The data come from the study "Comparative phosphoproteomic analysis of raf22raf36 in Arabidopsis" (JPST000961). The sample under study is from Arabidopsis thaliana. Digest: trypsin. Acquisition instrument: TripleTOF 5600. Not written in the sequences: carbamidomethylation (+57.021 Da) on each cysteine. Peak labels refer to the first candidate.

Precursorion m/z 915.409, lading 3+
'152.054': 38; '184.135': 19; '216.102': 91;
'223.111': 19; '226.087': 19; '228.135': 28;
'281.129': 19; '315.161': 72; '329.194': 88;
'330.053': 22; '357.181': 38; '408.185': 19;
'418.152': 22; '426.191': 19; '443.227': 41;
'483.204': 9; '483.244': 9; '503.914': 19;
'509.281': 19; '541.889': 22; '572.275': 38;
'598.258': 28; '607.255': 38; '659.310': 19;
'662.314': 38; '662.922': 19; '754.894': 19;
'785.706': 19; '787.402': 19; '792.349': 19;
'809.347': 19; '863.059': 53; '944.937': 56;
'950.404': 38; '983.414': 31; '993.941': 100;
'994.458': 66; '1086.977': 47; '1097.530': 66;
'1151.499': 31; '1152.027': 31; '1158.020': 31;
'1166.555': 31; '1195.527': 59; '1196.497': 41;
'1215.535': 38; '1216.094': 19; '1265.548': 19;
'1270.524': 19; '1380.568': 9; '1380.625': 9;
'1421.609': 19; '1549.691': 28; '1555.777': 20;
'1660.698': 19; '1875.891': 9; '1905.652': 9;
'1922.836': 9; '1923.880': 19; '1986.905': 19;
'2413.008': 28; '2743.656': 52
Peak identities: 329.194 [y(3)]; 607.255 [y(5)]; 809.347 [y(7)]; 983.414 [y(9)]; 1195.527 [y(11)]; 598.258 [y(11)^2]; 662.314 [y(12)^2]; 950.404 [y(17)^2]; 1986.905 [y(18)]; 993.941 [y(18)^2]; 1086.977 [y(20)^2]; 1151.499 [y(21)^2]; 1215.535 [y(22)^2]; 216.102 [b(2)]; 315.161 [b(3)]; 443.227 [b(4)]; 572.275 [b(5)]; 659.310 [b(6)]; 1421.609 [b(13)]; 1549.691 [b(14)]; 509.281 [y(5)-H3PO4]; 792.349 [y(7)-NH3]; 483.204 [y(9)-H2O^2]; 1097.530 [y(11)-H3PO4]; 1922.836 [y(18)-CH4SO]; 944.937 [y(18)-H3PO4^2]; 994.458 [y(19)-H3PO4^2]; 2413.008 [y(22)-NH3]; 1166.555 [y(22)-H3PO4^2]; 1216.094 [y(23)-H3PO4^2]; 426.191 [b(4)-NH3]; 228.135 [int QV]; 357.181 [int VQE]; 418.152 [int SNDT]
Interpretation: SQVQESVSNDTM[Oxidation]VKPDSSTTPT[Phospho]PGR (probable)
Modifications: oxidation on M12 and phosphorylation on T22 | Calculated mass: 2743.2008 Da | Matched intensity: 68% | Bond coverage: 13 of 24 | Species: Arabidopsis thaliana